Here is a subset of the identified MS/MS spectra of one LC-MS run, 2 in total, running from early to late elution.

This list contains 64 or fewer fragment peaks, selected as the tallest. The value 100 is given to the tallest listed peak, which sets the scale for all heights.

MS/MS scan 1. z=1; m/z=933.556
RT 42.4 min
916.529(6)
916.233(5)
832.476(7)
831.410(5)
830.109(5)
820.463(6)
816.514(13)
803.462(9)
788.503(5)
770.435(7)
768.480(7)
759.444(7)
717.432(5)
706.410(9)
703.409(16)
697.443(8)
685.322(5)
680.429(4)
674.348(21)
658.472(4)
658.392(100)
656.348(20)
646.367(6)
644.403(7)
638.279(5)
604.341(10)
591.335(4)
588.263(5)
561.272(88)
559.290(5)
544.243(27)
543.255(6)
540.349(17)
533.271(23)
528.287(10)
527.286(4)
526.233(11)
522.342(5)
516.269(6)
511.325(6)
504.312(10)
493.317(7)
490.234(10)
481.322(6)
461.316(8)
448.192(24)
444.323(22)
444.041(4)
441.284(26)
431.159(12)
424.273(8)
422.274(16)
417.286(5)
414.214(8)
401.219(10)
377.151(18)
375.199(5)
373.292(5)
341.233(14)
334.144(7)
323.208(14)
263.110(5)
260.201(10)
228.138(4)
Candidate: INFDALLK [high]
Modified residues: none | Molecular formula: C44H72N10O12 | Theoretical neutral mass: 932.5331 Da | Matched intensity: 43% | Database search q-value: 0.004 | Protein's organism: Homo sapiens
Peak assignments:
916.529(6) = parent-NH3
916.233(5) = unknown
832.476(7) = unknown
831.410(5) = unknown
830.109(5) = unknown
820.463(6) = y7
816.514(13) = unknown
803.462(9) = y7-NH3
788.503(5) = unknown
770.435(7) = b7-NH3
768.480(7) = unknown
759.444(7) = unknown
717.432(5) = unknown
706.410(9) = y6
703.409(16) = unknown
697.443(8) = unknown
685.322(5) = unknown
680.429(4) = unknown
674.348(21) = b6
658.472(4) = unknown
658.392(100) = unknown
656.348(20) = b6-H2O
646.367(6) = a6
644.403(7) = unknown
638.279(5) = unknown
604.341(10) = unknown
591.335(4) = unknown
588.263(5) = unknown
561.272(88) = b5
559.290(5) = unknown
544.243(27) = b5-NH3
543.255(6) = b5-H2O
540.349(17) = unknown
533.271(23) = a5
528.287(10) = unknown
527.286(4) = unknown
526.233(11) = unknown
522.342(5) = unknown
516.269(6) = unknown
511.325(6) = unknown
504.312(10) = unknown
493.317(7) = unknown
490.234(10) = b4
481.322(6) = unknown
461.316(8) = unknown
448.192(24) = int. NFDA
444.323(22) = y4
444.041(4) = unknown
441.284(26) = unknown
431.159(12) = unknown
424.273(8) = unknown
422.274(16) = unknown
417.286(5) = unknown
414.214(8) = unknown
401.219(10) = unknown
377.151(18) = int. NFD
375.199(5) = b3
373.292(5) = y3
341.233(14) = unknown
334.144(7) = int. FDA
323.208(14) = unknown
263.110(5) = unknown
260.201(10) = y2
228.138(4) = b2

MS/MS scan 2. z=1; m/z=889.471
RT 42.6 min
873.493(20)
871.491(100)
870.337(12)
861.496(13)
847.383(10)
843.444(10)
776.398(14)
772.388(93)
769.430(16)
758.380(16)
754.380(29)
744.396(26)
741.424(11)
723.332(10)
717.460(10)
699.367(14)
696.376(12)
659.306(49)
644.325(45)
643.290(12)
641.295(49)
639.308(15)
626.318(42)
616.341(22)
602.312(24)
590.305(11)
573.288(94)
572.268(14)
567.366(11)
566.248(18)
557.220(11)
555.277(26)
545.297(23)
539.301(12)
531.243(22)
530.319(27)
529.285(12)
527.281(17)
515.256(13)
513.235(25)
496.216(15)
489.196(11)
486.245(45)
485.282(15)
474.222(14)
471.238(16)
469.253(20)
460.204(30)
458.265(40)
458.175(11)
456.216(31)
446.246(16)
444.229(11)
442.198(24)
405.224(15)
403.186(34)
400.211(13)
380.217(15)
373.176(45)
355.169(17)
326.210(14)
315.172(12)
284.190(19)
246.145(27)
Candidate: GLSDISAQV [high]
Modified residues: none | Molecular formula: C37H64N10O15 | Theoretical neutral mass: 888.4553 Da | Matched intensity: 32% | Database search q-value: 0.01 | Protein's organism: Homo sapiens
Peak assignments:
873.493(20) = unknown
871.491(100) = unknown
870.337(12) = unknown
861.496(13) = unknown
847.383(10) = unknown
843.444(10) = unknown
776.398(14) = unknown
772.388(93) = b8
769.430(16) = unknown
758.380(16) = unknown
754.380(29) = b8-H2O
744.396(26) = a8
741.424(11) = unknown
723.332(10) = unknown
717.460(10) = unknown
699.367(14) = unknown
696.376(12) = unknown
659.306(49) = unknown
644.325(45) = b7
643.290(12) = unknown
641.295(49) = unknown
639.308(15) = unknown
626.318(42) = b7-H2O
616.341(22) = unknown
602.312(24) = unknown
590.305(11) = unknown
573.288(94) = b6
572.268(14) = unknown
567.366(11) = unknown
566.248(18) = unknown
557.220(11) = unknown
555.277(26) = b6-H2O
545.297(23) = a6
539.301(12) = unknown
531.243(22) = unknown
530.319(27) = unknown
529.285(12) = unknown
527.281(17) = unknown
515.256(13) = unknown
513.235(25) = unknown
496.216(15) = unknown
489.196(11) = unknown
486.245(45) = unknown
485.282(15) = unknown
474.222(14) = unknown
471.238(16) = unknown
469.253(20) = unknown
460.204(30) = unknown
458.265(40) = unknown
458.175(11) = unknown
456.216(31) = unknown
446.246(16) = unknown
444.229(11) = unknown
442.198(24) = unknown
405.224(15) = unknown
403.186(34) = int. SDIS
400.211(13) = unknown
380.217(15) = unknown
373.176(45) = b4
355.169(17) = unknown
326.210(14) = unknown
315.172(12) = unknown
284.190(19) = unknown
246.145(27) = y2

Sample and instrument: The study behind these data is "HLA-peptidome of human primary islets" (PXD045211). The analysed material came from Homo sapiens. Recorded for this sample: material: pancreatic islets; clinical group: non-diabetic donor; treatment: none (untreated); extract: HLA class I-bound peptides (W6/32 immunoprecipitation). The peptides went into the measurement without being digested by a protease. Which instrument? timsTOF SCP.